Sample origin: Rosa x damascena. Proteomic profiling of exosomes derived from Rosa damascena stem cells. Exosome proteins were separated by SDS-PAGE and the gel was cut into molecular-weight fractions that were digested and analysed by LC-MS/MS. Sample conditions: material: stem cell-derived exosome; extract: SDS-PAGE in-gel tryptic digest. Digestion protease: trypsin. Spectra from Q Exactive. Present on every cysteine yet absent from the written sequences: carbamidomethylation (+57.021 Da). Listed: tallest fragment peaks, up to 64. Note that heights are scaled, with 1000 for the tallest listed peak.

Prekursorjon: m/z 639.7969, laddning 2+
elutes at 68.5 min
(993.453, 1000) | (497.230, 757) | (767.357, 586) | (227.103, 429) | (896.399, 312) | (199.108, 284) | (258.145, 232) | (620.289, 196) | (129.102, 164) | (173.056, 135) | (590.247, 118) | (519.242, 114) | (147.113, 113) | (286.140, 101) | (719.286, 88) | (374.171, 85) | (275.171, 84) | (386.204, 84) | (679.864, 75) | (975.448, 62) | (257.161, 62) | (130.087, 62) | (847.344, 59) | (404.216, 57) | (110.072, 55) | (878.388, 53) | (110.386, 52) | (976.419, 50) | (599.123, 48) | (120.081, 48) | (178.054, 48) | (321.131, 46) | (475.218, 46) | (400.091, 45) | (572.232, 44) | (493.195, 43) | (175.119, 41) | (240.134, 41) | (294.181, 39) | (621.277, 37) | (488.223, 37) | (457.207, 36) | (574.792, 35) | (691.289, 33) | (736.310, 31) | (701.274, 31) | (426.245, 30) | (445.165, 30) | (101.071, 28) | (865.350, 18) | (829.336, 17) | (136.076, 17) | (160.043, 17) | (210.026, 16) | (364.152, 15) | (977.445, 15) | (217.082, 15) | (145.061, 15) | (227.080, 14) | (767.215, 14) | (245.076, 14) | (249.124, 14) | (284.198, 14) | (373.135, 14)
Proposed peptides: {"DGLPEFTDEQK": 0.99}
Modified residues: none
Chemical formula: C55H83N13O22
Theoretical neutral mass: 1277.5776 Da
Precursor error: +1.3 ppm
Observed mass: 1277.579 Da
Peak labels: immonium Q at 101.071; immonium F at 120.081; y(1)-H2O at 129.102; y(1)-NH3 at 130.087; a(2) at 145.061; y(1) at 147.113; b(2) at 173.056; internal PE-CO at 199.108; internal TD at 217.082; internal PE at 227.103; internal DE at 245.076; internal FT at 249.124; y(2)-H2O at 257.161; a(3) at 258.145; y(2) at 275.171; b(3) at 286.140; internal FTD at 364.152; internal DEQ at 373.135; internal PEF at 374.171; y(3)-H2O at 386.204; y(3) at 404.216; internal PEFT at 475.218; y(8)-H2O^2 at 488.223; internal EFTD at 493.195; y(8)^2 at 497.230; y(4) at 519.242; internal PEFTD at 590.247; y(5) at 620.289; internal PEFTDE at 719.286; y(6) at 767.357; y(7)-H2O at 878.388; y(7) at 896.399; y(8)-H2O at 975.448; y(8)-NH3 at 976.419; y(8) at 993.453